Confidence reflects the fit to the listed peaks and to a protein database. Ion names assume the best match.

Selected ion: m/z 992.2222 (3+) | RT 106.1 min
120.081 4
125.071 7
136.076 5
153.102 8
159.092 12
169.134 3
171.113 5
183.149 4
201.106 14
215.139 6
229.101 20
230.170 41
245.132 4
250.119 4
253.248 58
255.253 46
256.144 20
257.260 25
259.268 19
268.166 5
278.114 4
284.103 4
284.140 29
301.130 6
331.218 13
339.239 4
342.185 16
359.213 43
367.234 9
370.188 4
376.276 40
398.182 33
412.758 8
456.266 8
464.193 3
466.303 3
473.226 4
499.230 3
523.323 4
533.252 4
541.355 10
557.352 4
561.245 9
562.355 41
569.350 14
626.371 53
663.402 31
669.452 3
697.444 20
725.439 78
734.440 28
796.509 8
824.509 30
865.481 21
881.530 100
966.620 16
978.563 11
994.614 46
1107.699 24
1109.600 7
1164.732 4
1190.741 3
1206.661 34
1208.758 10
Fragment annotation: 376.276 [y1 +K[+229.1629]], 562.355 [y2 +W], 663.402 [y3 +T], 734.440 [y4 +A], 865.481 [y5 +M], 978.563 [y6 +L], 1109.600 [y7 +M], 1206.661 [y8 +P], 359.213 [b1 +[+229.1629]-E], 456.266 [b2 +P], 569.350 [b3 +I], 626.371 [b4 +G], 725.439 [b5 +V], 824.509 [b6 +V], 881.530 [b7 +G], 994.614 [b8 +L], 1107.699 [b9 +I], 1190.741 [b10-H2O], 331.218 [a1], 541.355 [a3], 697.444 [a5], 796.509 [a6], 966.620 [a8], 171.113 [internal IG], 201.106 [internal PM-CO], 215.139 [internal IT], 229.101 [internal PM], 245.132 [internal ML], 250.119 [internal NY-CO], 256.144 [internal PW-CO], 268.166 [internal PIG], 278.114 [internal NY], 284.140 [internal PW], 301.130 [internal WN], 342.185 [internal PML], 367.234 [internal PIGV], 398.182 [internal PWN], 464.193 [internal WNY], 466.303 [internal PIGVV], 473.226 [internal PMLM], 499.230 [internal TPWN], 523.323 [internal PIGVVG], 561.245 [internal PWNY], 136.076 [immonium Y], 159.092 [immonium W], 230.170 [whole tag]
Proposed sequence: [+229.1629]-EPIGVVGLITPWNYPMLMATWK[+229.1629], firm
Formula: C136[13C]8H222N28[15N]2O33S2
Precursor error: +6.1 ppm
Explained intensity: 81%
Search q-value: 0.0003
Taxon: Pisum sativum

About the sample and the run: Sample organism: Lathyrus oleraceus subsp. oleraceus. Conditions of this sample: material: seed protein isolate. The peptides come from proteins digested with trypsin. Instrument | Q Exactive.